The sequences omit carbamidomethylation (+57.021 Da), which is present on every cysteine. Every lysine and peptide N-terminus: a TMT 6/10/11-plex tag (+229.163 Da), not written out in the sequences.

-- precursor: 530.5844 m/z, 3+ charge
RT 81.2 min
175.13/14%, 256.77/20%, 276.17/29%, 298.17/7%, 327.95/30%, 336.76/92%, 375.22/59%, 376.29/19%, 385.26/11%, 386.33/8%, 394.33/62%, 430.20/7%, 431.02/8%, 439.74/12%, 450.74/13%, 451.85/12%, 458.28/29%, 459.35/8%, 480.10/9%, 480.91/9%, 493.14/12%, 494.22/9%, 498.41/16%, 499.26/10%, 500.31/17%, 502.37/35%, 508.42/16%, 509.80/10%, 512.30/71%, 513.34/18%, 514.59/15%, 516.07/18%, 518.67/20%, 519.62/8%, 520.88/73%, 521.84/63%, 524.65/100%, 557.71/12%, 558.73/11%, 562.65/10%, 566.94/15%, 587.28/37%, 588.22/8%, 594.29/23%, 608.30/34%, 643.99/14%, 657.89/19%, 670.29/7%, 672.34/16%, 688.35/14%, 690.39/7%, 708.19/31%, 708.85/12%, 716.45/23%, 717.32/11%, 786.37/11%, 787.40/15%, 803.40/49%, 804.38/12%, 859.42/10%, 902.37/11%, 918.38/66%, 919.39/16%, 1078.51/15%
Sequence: LDETDDCHVTR
Conf.: 99%
Modifications: only the fixed ones; Formula: C61[13C]4H105N18[15N]O25S; Intensity explained: 64%; Cleavages seen: 9 of 10; Taxon: Rattus norvegicus; Peptide ends: one end was not made by the enzyme; Order not shown by the fragments: L1-D2
What each peak is: 524.65 [precursor-H2O+++], 336.76 [y5++], 512.30 [y4], 918.38 [b6], 394.33 [y6++], 375.22 [y3], 803.40 [b5], 587.28 [b3], 502.37 [y8++], 608.30 [b8++], 708.19 [b10++], 458.28 [b2], 276.17 [y2], 256.77 [y4++], 376.29 [y3 M+1], 657.89 [b9++], 513.34 [y4 M+1], 919.39 [b6 M+1], 672.34 [y5], 1078.51 [b7], 787.40 [y6], 566.94 [y9++], 175.13 [y1], 688.35 [b4], 450.74 [b6-H2O++], 804.38 [b5 M+1], 902.37 [y7], 459.35 [b2 M+1], 588.22 [b3 M+1], 430.20 [a2], 670.29 [b4-H2O]

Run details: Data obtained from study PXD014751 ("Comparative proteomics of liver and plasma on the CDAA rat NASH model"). Taxonomy: Rattus norvegicus. Rats were fed a choline-deficient L-amino acid-defined (CDAA) diet with cholesterol to induce NASH or a choline-supplemented (CSAA) control diet, and liver and plasma were profiled by TMT proteomics at 12 weeks to find fibrosis-predictive plasma biomarkers. Healthy and diseased animals were distributed equally across TMT plexes, and the results were integrated with liver RNA-Seq and histology. Sample conditions: strain: Han Wistar (RjHan:WI); time: 12 weeks on diet; diet: CDAA and CSAA animals mixed in one TMT plex. The protease here was trypsin. Acquisition: CID on Orbitrap Fusion Lumos. Fragment tolerance: 0.5 m/z.